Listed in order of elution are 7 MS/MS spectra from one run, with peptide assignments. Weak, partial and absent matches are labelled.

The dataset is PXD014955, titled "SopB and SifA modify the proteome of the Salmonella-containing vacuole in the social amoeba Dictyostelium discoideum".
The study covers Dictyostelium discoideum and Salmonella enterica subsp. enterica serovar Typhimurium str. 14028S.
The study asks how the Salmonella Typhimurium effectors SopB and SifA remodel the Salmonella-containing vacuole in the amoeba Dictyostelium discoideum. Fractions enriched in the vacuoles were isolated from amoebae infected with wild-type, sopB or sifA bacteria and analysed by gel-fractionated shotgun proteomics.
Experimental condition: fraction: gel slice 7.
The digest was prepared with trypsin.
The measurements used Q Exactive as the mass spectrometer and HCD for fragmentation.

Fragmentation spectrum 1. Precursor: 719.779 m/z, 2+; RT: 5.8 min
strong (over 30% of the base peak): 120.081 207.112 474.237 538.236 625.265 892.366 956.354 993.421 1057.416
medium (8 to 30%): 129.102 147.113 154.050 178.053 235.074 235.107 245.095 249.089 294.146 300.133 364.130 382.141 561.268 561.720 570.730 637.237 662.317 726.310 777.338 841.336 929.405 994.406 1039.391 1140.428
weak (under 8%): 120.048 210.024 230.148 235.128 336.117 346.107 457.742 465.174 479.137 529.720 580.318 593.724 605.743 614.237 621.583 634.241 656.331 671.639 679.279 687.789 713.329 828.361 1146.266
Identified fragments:
| m/z | ion |
|---|---|
| 120.081 | immonium F |
| 129.102 | y1-H2O |
| 147.113 | y1 |
| 207.112 | a2 |
| 235.074 | internal-SM(ox) |
| 235.107 | b2 |
| 249.089 | internal-M(ox)T |
| 364.130 | b3-H2O |
| 382.141 | b3 |
| 465.174 | b4-H2O |
| 538.236 | y4 |
| 593.724 | y10-H2O++ |
| 625.265 | y5 |
| 637.237 | y11-H2O++ |
| 726.310 | y6 |
| 841.336 | y7 |
| 956.354 | y8 |
| 1039.391 | y9-H2O |
| 1057.416 | y9 |
Putative peptide: FSM(ox)TDDTSPMM(diox)K 0.45; or FSM(ox)TDDTSPM(diox)MK 0.45
Localization is not certain.

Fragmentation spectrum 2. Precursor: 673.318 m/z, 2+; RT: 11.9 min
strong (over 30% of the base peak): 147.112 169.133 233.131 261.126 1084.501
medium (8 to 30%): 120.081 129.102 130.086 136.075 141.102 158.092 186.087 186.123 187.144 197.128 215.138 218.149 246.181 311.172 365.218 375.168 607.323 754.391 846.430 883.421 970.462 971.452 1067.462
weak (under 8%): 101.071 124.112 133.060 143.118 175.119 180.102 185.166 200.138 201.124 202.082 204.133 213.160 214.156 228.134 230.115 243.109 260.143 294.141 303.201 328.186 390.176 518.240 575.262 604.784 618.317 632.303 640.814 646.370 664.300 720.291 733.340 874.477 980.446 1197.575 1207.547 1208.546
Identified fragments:
| m/z | ion |
|---|---|
| 101.071 | immonium Q |
| 120.081 | immonium F |
| 129.102 | y1-H2O |
| 130.086 | y1-NH3 |
| 147.112 | y1 |
| 197.128 | b2-CH4SO |
| 200.138 | y2-H2O |
| 201.124 | y2-NH3 |
| 202.082 | internal-NS |
| 218.149 | y2 |
| 228.134 | internal-LN |
| 233.131 | a2 |
| 243.109 | internal-NQ |
| 261.126 | b2 |
| 311.172 | b3-CH4SO |
| 365.218 | y3 |
| 375.168 | b3 |
| 390.176 | internal-FNQ |
| 607.323 | y5 |
| 640.814 | precursor-CH4SO++ |
| 664.300 | precursor-NH3++ |
| 720.291 | b6-H2O |
| 754.391 | y6 |
| 883.421 | y7 |
| 970.462 | y8 |
| 1067.462 | y9-NH3 |
| 1084.501 | y9 |
| 1197.575 | y10 |
Putative peptide: M(ox)LNSEFNQFAK isolated at M+1 0.99

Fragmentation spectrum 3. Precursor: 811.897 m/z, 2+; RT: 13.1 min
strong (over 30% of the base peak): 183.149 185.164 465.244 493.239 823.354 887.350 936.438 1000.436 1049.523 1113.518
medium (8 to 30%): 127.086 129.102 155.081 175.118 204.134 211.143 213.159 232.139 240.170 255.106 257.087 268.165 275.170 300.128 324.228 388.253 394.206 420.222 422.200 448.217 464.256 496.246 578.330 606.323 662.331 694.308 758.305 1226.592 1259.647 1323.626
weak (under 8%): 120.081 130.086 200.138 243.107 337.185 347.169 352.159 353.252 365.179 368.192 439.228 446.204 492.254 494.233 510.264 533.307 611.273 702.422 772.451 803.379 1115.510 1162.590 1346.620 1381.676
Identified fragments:
| m/z | ion |
|---|---|
| 175.118 | y1 |
| 243.107 | b3 |
| 268.165 | internal-GPI |
| 300.128 | b4 |
| 324.228 | internal-PII |
| 422.200 | y3-NH3 |
| 439.228 | y3 |
| 492.254 | b6-H2O |
| 493.239 | b6-NH3 |
| 510.264 | b6 |
| 606.323 | b7-NH3 |
| 611.273 | y4 |
| 662.331 | y10++ |
| 694.308 | y5-CH4SO |
| 758.305 | y5 |
| 803.379 | precursor-NH3++ |
| 823.354 | y6-CH4SO |
| 887.350 | y6 |
| 936.438 | y7-CH4SO |
| 1000.436 | y7 |
| 1049.523 | y8-CH4SO |
| 1113.518 | y8 |
| 1226.592 | y9 |
| 1259.647 | y10-CH4SO |
Putative peptide: AGNGPIILEM(ox)D(cam)TYR 0.75; or something else 0.25

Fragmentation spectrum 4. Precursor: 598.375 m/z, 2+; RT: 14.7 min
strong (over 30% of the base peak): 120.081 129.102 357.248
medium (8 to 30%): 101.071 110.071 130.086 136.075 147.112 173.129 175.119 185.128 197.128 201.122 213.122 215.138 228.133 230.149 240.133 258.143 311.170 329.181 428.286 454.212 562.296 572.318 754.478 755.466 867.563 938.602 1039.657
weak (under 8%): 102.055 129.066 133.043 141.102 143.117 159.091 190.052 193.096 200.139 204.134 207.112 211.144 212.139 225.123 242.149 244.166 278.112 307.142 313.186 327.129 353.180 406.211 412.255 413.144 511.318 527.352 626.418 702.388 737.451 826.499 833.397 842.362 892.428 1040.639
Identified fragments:
| m/z | ion |
|---|---|
| 101.071 | immonium Q |
| 129.102 | a1 |
| 130.086 | y1-NH3 |
| 147.112 | y1 |
| 185.128 | internal-AL |
| 200.139 | internal-QV-CO |
| 211.144 | internal-PL |
| 228.133 | internal-QV |
| 230.149 | a2 |
| 240.133 | b2-H2O |
| 242.149 | internal-LQ |
| 258.143 | b2 |
| 311.170 | b3-H2O |
| 313.186 | internal-ALQ |
| 329.181 | b3 |
| 357.248 | y3 |
| 412.255 | internal-ALQV |
| 428.286 | y4 |
| 511.318 | y10-H2O++ |
| 527.352 | y5 |
| 626.418 | y6 |
| 737.451 | y7-NH3 |
| 754.478 | y7 |
| 867.563 | y8 |
| 938.602 | y9 |
| 1039.657 | y10 |
Putative peptide: (cam)-VTALQVVAPLK 0.85; or something else 0.15

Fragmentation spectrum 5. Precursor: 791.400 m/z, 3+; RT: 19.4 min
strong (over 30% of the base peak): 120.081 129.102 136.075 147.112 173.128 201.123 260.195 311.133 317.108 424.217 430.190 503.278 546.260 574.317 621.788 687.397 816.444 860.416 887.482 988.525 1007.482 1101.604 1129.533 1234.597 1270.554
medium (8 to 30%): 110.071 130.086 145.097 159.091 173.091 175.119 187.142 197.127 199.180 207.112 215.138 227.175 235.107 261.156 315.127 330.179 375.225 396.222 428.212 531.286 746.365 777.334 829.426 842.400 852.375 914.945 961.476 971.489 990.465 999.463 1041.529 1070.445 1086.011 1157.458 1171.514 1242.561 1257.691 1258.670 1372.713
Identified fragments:
| m/z | ion |
|---|---|
| 110.071 | immonium H |
| 120.081 | immonium F |
| 129.102 | y1-H2O |
| 130.086 | y1-NH3 |
| 145.097 | internal-TA-CO |
| 147.112 | y1 |
| 173.091 | internal-TA |
| 173.128 | a2 |
| 187.142 | internal-LT-CO |
| 197.127 | internal-LT-H2O |
| 201.123 | b2 |
| 215.138 | internal-LT |
| 260.195 | y2 |
| 315.127 | internal-AQD |
| 317.108 | internal-SND |
| 375.225 | y3 |
| 428.212 | internal-LAQD |
| 430.190 | b4 |
| 503.278 | y4 |
| 574.317 | y5 |
| 687.397 | y6 |
| 816.444 | y7 |
| 852.375 | b8 |
| 887.482 | y8 |
| 914.945 | y17++ |
| 971.489 | y18++ |
| 988.525 | y9 |
| 990.465 | b19-NH3++ |
| 999.463 | b9 |
| 1086.011 | y20++ |
| 1101.604 | y10 |
| 1129.533 | y21++ |
| 1171.514 | b11 |
| 1242.561 | a12 |
| 1257.691 | y12 |
| 1270.554 | b12 |
| 1372.713 | y13 |
Putative peptide: ISNDLGDHFN(deam)GVLTAELAQDIK isolated at M+1 0.90

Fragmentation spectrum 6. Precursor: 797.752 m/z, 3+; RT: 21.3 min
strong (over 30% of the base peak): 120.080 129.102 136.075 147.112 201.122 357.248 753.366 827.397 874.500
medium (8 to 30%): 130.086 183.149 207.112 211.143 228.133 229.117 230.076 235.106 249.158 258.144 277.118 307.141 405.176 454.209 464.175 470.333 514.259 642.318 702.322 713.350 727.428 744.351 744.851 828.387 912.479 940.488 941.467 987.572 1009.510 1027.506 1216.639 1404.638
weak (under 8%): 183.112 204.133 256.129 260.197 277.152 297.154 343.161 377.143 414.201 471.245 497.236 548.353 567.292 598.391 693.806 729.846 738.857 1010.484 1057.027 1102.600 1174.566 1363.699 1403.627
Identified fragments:
| m/z | ion |
|---|---|
| 120.080 | immonium F |
| 129.102 | y1-H2O |
| 130.086 | y1-NH3 |
| 147.112 | y1 |
| 183.112 | internal-LS-H2O |
| 183.149 | internal-IP-CO |
| 201.122 | internal-LS |
| 207.112 | internal-SF-CO |
| 211.143 | internal-IP |
| 228.133 | internal-NL |
| 229.117 | internal-LD |
| 230.076 | internal-ND |
| 235.106 | internal-SF |
| 260.197 | y2 |
| 277.118 | internal-FE |
| 343.161 | internal-NDI |
| 357.248 | y3 |
| 377.143 | internal-FND |
| 405.176 | internal-FEQ |
| 414.201 | b7++ |
| 464.175 | internal-SFND |
| 470.333 | y4 |
| 497.236 | b4-NH3 |
| 514.259 | b4 |
| 598.391 | y5 |
| 642.318 | b5 |
| 693.806 | b12-NH3++ |
| 702.322 | b12++ |
| 713.350 | b6 |
| 727.428 | y6 |
| 827.397 | b7 |
| 874.500 | y7 |
| 912.479 | a8 |
| 940.488 | b8 |
| 987.572 | y8 |
| 1009.510 | b9-H2O |
| 1010.484 | b9-NH3 |
| 1027.506 | b9 |
| 1057.027 | b18-H2O++ |
| 1102.600 | y9 |
| 1174.566 | b10 |
| 1216.639 | y10 |
| 1363.699 | y11 |
| 1403.627 | b12 |
| 1404.638 | b12 iso1 |
Putative peptide: ERLDQANLSFNDIFEQIPIK isolated at M+1 0.99

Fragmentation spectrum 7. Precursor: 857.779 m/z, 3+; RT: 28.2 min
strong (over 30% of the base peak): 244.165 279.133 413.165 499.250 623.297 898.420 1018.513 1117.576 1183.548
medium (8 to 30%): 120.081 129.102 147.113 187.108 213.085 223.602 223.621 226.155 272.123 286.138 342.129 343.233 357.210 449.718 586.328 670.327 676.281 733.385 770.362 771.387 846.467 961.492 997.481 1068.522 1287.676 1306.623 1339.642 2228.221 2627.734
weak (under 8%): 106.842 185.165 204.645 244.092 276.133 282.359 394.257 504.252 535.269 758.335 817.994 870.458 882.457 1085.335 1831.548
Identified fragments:
| m/z | ion |
|---|---|
| 120.081 | immonium F |
| 129.102 | y1-H2O |
| 147.113 | y1 |
| 213.085 | b2 |
| 226.155 | y2-H2O |
| 244.092 | internal-NE |
| 244.165 | y2 |
| 272.123 | internal-DVG |
| 276.133 | internal-FQ |
| 286.138 | internal-VAD |
| 342.129 | b3 |
| 343.233 | y3 |
| 413.165 | b4 |
| 586.328 | y5 |
| 623.297 | b6 |
| 733.385 | y6 |
| 770.362 | b7 |
| 846.467 | y7 |
| 898.420 | b8 |
| 961.492 | y8 |
| 997.481 | b9 |
| 1018.513 | y9 |
| 1068.522 | b10 |
| 1117.576 | y10 |
| 1183.548 | b11 |
| 1287.676 | y12 |
| 1339.642 | b13 |
| 2228.221 | y21 |
Putative peptide: DPEAPIFQVADVGLVGDLFNEVPK isolated at M+2 0.90; or PDEAPIFQVADVGLVGDLFNEVPK isolated at M+2 0.10
These differ by one swap of neighbours.